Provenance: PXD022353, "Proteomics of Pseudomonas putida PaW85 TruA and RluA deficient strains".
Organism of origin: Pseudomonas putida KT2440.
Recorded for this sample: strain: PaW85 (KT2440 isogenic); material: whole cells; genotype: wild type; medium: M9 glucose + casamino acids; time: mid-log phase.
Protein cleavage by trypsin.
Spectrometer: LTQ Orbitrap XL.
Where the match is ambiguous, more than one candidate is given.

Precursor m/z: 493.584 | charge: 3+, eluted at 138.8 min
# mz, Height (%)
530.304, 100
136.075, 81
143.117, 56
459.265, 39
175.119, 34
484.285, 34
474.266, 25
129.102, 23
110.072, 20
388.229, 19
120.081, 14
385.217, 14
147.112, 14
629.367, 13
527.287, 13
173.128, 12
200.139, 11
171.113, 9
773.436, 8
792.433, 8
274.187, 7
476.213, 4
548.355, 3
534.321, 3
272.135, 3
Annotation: y1 at 175.119 | y3 at 388.229 | y4 at 459.265 | y5 at 530.304 | y6 at 629.367 | y7 at 792.433 | b2 at 171.113 | b5 at 527.287 | y2-17 at 272.135 | a2 at 143.117 | imm(Y) at 136.075
Proposed peptide: GIENLC[Carbamidomethyl]YVAAVNR
Confidence: 99%
Modifications: carbamidomethylation on C6
Elemental formula: C63H103N19O20S
Theoretical neutral mass: 1477.7347 Da
Backbone bonds with an ion: 8 of 12
Organism: Pseudomonas putida